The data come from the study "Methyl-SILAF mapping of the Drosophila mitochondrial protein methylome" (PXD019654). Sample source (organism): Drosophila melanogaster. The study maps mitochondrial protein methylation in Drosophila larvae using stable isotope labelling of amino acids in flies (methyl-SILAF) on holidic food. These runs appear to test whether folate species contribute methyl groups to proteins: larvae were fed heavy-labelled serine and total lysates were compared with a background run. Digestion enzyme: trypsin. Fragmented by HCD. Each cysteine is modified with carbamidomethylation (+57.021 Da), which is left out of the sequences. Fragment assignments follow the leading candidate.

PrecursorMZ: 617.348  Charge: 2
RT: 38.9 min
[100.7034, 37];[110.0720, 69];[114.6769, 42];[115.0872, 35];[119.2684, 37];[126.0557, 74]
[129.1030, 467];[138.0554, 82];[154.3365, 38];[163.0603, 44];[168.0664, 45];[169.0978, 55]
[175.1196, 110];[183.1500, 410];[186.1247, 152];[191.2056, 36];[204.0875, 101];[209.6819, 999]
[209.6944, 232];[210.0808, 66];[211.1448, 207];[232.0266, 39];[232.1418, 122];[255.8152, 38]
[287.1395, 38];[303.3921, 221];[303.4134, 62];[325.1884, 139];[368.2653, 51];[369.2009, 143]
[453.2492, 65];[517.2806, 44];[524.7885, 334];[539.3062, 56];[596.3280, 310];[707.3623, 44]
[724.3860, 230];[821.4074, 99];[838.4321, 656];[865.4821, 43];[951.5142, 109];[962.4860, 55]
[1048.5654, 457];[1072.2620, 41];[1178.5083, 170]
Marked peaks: 110.0720 is Imm-H, 169.0978 is b2-NH3, 175.1196 is y1, 183.1500 is internal PI-CO, 186.1247 is b2, 211.1448 is internal PI, 232.1418 is y2, 325.1884 is internal PIN, 369.2009 is y3, 453.2492 is internal PINQ, 524.7885 is y10++, 539.3062 is y5, 596.3280 is y6, 707.3623 is y7-NH3, 724.3860 is y7, 821.4074 is y8-NH3, 838.4321 is y8, 865.4821 is b9, 951.5142 is y9, 1048.5654 is y10
Best candidate: GKPINQGGIHGR
Estimated probability: 0.99
PTMs: none | Elemental formula: C52H88N20O15 | Calculated mass: 1232.6738 Da | Matched intensity: 55% | Taxon: Drosophila melanogaster | Precursor neutral mass: 1232.681 Da | Termini: one end was not made by the enzyme | Residues whose order the peaks leave open: G1-K2, G8-I9